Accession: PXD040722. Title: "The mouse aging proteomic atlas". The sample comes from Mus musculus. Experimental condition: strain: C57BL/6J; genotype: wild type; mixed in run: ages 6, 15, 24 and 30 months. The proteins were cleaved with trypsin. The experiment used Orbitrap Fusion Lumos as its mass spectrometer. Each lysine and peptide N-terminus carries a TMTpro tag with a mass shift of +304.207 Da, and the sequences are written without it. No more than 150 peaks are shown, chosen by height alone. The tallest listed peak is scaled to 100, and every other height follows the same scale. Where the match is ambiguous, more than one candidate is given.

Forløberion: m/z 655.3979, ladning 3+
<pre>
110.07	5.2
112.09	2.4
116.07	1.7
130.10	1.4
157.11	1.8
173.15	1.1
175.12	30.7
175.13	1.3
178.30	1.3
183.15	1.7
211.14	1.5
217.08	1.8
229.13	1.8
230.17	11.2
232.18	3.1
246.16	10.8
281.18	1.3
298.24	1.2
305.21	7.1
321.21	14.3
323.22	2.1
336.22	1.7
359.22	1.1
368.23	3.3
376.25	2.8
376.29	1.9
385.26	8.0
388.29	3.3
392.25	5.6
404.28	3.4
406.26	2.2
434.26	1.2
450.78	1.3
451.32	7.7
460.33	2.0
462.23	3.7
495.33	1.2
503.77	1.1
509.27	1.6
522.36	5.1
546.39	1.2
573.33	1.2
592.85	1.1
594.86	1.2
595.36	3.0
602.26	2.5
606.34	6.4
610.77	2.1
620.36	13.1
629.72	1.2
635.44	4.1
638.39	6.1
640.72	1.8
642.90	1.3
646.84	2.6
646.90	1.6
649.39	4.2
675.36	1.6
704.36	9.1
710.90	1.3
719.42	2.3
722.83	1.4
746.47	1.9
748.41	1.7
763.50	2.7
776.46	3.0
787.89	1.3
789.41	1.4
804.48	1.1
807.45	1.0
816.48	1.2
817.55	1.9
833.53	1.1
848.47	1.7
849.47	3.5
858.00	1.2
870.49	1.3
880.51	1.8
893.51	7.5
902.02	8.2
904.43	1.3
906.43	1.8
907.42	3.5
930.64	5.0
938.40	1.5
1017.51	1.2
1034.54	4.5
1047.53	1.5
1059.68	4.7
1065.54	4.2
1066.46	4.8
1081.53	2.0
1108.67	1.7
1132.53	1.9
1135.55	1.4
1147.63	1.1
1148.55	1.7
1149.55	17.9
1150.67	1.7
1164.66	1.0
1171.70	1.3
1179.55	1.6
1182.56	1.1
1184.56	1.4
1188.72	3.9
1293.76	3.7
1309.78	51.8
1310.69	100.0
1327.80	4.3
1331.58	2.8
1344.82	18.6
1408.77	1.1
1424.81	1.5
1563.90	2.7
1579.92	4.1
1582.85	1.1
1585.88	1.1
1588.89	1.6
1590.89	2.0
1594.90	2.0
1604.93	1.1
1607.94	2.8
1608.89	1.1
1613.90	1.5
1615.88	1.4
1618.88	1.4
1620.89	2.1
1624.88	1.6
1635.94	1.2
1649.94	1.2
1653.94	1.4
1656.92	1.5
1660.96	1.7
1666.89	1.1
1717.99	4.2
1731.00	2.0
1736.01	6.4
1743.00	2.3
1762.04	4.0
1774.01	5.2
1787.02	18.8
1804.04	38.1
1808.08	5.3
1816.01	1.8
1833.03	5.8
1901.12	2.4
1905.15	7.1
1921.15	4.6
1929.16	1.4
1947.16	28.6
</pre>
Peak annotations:
- 175.12: y1
- 385.26: y3
- 817.55: y4
- 930.64: y5
- 1059.68: y6
- 1188.72: y7
- 594.86: y7^2
- 1344.82: y8
- 406.26: b1
- 620.36: b3
- 776.46: b4
- 1034.54: b6
- 1147.63: b7
- 1579.92: b8
- 157.11: y1-H2O
- 368.23: y3-NH3
- 1171.70: y7-NH3
- 1327.80: y8-NH3
- 1017.51: b6-NH3
- 649.39: parent-H2O^3
- 112.09: R-NH3 immonium
- 305.21: whole tag
Proposed peptides:
1. TVDREELKPIR (confidence 99%)
PTMs: only the fixed ones
Chemical formula: C74[13C]14H152N20[15N]4O25
Error: +0.4 ppm
Bond coverage: 8 of 10
From protein: Carnitine O-palmitoyltransferase 1, liver isoform (Cpt1a, P97742)
Residues: 285-295
Protein's organism: Mus musculus
Measured neutral mass: 1963.172 Da
Stretches of unproven order: V2-D3, P9-I10